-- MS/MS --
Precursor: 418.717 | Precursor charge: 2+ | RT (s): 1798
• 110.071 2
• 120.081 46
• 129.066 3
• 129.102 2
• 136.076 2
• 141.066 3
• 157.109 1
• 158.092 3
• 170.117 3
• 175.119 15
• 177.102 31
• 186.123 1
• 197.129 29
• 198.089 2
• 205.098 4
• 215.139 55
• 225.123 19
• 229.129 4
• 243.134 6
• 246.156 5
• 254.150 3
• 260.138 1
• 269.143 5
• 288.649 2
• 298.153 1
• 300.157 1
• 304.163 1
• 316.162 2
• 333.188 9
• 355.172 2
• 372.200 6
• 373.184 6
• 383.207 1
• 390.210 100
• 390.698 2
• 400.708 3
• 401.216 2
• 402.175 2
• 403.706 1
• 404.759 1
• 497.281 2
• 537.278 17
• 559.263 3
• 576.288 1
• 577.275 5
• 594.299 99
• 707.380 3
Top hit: ELGFGSAR
P(correct): 99%
Not ruled out: none
PTMs: none; Formula: C36H57N11O12; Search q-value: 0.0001; Protein: Lysyl oxidase homolog 3 (LOXL3, P58215); Residues: 347-354; Organism: Homo sapiens; Residues whose order the peaks leave open: none
What each peak is: y4 (390.210) | y6 (594.299) | a2 (215.139) | imm(F) (120.081) | internal-GF-CO (177.102) | b2-H2O (225.123) | y5 (537.278) | y1 (175.119) | y3 (333.188) | y4-NH3 (373.184) | y4-H2O (372.200) | b2 (243.134) | y2 (246.156) | y6-NH3 (577.275) | y5++ (269.143) | internal-GF (205.098) | y2-NH3 (229.129) | y7 (707.380) | y1-NH3 (158.092) | y3-NH3 (316.162) | y6-H2O++ (288.649) | b3 (300.157) | y6-H2O (576.288) | y5-H2O++ (260.138) | y1-H2O (157.109)

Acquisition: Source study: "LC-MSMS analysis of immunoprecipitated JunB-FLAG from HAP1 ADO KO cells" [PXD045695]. The analysed material came from Homo sapiens. Recorded for this sample: strain: HAP1; material: cells; genotype: ADO knockout, transfected with JUNB-FLAG plasmid; health: chronic myelogenous leukemia derived cell line; treatment: non-targeting control siRNA; dose: 25 nM siRNA; medium: IMDM; extract: JUNB-FLAG immunoprecipitation (Flag-Trap), Arg-C digest. Setup: Orbitrap Eclipse, HCD.